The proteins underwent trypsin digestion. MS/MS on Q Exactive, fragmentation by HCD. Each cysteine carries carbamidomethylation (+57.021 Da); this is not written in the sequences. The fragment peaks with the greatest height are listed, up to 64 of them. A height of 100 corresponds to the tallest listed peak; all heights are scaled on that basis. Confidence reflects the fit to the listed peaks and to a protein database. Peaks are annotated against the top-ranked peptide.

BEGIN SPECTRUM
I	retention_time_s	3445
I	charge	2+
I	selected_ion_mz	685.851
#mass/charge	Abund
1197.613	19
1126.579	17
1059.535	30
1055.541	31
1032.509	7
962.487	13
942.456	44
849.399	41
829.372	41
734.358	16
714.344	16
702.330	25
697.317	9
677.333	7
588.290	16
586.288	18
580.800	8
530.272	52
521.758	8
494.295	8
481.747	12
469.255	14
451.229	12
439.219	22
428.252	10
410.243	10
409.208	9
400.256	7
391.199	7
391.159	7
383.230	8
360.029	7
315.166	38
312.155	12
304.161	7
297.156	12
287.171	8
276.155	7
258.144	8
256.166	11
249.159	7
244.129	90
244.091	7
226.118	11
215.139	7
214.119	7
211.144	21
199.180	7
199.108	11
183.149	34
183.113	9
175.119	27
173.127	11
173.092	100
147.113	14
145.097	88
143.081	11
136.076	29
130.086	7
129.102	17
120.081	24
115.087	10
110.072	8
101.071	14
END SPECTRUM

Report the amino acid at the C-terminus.
Residue: arginine (R).

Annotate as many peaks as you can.
- 175.119: y1
- 304.161: y2
- 451.229: y3
- 588.290: y4
- 702.330: y5
- 849.399: y6
- 962.487: y7
- 481.747: y7^2
- 1059.535: y8
- 530.272: y8^2
- 580.800: y9^2
- 312.155: b3
- 409.208: b4
- 521.758: y8-NH3^2
- 391.199: b4-H2O
- 183.113: a2
- 677.333: p-NH3^2
- 101.071: Q immonium
- 110.072: H immonium
- 120.081: F immonium

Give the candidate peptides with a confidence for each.
[-17.0265]-QVTPLFNHFER
Match confidence: 90%
Not ruled out: n/a

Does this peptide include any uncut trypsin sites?
There are none.

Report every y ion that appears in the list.
y1, y2, y3, y4, y5, y6, y7, y8 and y9.

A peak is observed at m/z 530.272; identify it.
What appears at m/z 530.272 is y8^2, namely the last 8 residues (PLFNHFER), charge 2+.

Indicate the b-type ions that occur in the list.
b3 and b4.